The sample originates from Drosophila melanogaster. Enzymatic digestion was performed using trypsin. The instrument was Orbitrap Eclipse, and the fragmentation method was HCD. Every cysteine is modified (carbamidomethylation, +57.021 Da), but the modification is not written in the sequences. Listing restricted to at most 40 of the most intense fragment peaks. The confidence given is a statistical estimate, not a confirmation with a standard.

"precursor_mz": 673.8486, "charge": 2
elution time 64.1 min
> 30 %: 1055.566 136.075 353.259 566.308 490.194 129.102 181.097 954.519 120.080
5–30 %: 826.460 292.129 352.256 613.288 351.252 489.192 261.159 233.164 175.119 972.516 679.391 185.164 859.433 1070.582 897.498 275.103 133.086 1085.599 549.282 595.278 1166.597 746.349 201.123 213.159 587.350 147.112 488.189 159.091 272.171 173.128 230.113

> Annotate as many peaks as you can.
mz,ion
175.119,y1 +R
566.308,y4 +PFF
679.391,y5 +L
826.460,y6 +F
897.498,y7 +A
954.519,y8 +G
1055.566,y9 +T
292.129,b2 +YQ
549.282,y4-NH3
1166.597,y10-NH3
275.103,b2-NH3
230.113,int QT
233.164,int FL-CO
261.159,int FL
120.080,immonium F
136.075,immonium Y

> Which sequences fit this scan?
  YQTGAFLPFFR 99%

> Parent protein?
Glucosidase II subunit alpha (GCS2alpha, Q7KMM4), residues 641 to 651.